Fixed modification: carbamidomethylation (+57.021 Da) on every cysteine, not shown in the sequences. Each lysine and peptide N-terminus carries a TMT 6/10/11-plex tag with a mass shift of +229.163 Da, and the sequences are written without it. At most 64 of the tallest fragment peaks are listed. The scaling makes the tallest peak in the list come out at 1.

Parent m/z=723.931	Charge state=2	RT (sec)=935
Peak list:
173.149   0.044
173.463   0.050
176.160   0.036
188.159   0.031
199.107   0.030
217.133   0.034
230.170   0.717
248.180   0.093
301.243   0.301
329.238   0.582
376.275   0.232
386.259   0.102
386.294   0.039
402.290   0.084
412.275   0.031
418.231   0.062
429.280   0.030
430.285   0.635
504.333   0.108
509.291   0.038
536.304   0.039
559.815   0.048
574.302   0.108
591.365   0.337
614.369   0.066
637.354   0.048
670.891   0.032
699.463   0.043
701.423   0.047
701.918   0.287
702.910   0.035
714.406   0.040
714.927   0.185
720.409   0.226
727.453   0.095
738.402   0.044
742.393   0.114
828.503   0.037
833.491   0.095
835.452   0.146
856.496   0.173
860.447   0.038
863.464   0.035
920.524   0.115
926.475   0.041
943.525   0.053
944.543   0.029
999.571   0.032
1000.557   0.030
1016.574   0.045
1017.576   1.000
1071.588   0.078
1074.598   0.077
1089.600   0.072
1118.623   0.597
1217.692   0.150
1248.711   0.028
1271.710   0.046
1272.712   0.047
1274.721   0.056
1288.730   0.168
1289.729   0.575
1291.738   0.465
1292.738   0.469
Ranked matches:
#1 VTPSLESQK (0.99)
Modifications: only the fixed ones | Molecular formula: C58[13C]8H113N13[15N]2O20 | Explained intensity: 61% | Bond coverage: 8 of 8 | Source protein: Defective in cullin neddylation protein (CTHT_0072200, G0SFU8) | Species: Chaetomium thermophilum | Precursor neutral mass: 1445.847 Da | Order not shown by the fragments: none
Peak assignments: [(376.275, "y_1"), (504.333, "y_2"), (591.365, "y_3"), (720.409, "y_4"), (833.491, "y_5"), (920.524, "y_6"), (1017.576, "y_7"), (509.291, "y_7^2"), (1118.623, "y_8"), (559.815, "y_8^2"), (329.238, "b_1"), (430.285, "b_2"), (614.369, "b_4"), (727.453, "b_5"), (856.496, "b_6"), (943.525, "b_7"), (1071.588, "b_8"), (999.571, "y_7-H2O"), (1000.557, "y_7-NH3"), (412.275, "b_2-H2O"), (301.243, "a_1"), (402.290, "a_2"), (699.463, "a_5"), (828.503, "a_6"), (714.927, "precursor-H2O^2"), (199.107, "internal TP"), (230.170, "whole tag")]

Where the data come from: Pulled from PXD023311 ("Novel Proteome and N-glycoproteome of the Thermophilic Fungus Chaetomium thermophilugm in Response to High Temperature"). The sample analysed here came from Thermochaetoides thermophila. Sample conditions: strain: CGMCC 3.17990; material: mycelium; medium: CCM medium; time: 3 days growth; temperature: 30, 50 and 55 °C mixed in one TMT set; fraction: 4. The enzyme used for digestion was trypsin. Which instrument and fragmentation? Q Exactive Plus and HCD.